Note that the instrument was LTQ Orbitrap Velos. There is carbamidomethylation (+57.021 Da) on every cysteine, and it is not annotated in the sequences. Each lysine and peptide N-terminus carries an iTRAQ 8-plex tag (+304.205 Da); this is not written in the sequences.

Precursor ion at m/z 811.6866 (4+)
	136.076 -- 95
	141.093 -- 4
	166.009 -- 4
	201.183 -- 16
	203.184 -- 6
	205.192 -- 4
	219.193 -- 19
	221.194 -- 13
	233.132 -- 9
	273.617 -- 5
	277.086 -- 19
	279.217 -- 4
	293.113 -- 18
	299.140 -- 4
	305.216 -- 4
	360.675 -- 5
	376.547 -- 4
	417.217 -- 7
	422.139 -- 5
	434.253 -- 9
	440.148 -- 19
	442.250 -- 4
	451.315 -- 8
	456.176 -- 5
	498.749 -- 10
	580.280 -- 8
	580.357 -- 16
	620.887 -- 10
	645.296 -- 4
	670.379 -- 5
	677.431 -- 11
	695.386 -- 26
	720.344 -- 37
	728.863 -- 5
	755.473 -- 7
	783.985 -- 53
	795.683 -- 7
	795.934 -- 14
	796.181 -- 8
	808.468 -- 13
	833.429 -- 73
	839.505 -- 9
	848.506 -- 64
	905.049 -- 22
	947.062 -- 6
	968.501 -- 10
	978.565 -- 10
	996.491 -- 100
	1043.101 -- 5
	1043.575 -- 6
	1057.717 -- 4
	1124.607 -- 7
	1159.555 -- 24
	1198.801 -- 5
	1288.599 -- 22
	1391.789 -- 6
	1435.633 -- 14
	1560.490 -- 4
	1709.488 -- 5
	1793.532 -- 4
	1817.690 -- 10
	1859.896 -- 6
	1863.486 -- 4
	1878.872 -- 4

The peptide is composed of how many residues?
It contains 20 residues.

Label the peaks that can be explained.
y1 +K = 451.32, y2 +E = 580.36, y3 +D = 695.39, y4 +I = 808.47, y5 2+ +K = 620.89, y6 2+ +I = 677.43, y8 2+ +GV = 755.47, y9 2+ +G = 783.99, y10 2+ +E = 848.51, y11 2+ +I = 905.05, y12 2+ +M[Oxidation] = 978.57, b1 +E = 434.25, b4 +GND = 720.34, b5 +L = 833.43, b6 +Y = 996.49, b7 +Y = 1159.56, b8 +E = 1288.60, b9 +M[Oxidation] = 1435.63, y10-H2O 2+ = 839.51, a6 = 968.50, prec-CH4SO 4+ = 795.68, internal-EM[Oxidation] = 277.09, internal-YE = 293.11, internal-YEM[Oxidation]-H2O = 422.14, internal-YEM[Oxidation] = 440.15, internal-YYE = 456.18, imm(Y) = 136.08, tag ion = 305.22, prec-CH4SO 4+ iso1 = 795.93, prec-CH4SO 4+ iso2 = 796.18

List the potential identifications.
EGNDLYYEM[Oxidation]IEGGVIKIDEK
Reliability: secure, 99%

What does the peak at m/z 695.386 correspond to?
Ion: y3. m/z: 695.386. Corresponds to the last 3 residues (DEK), charge 1+.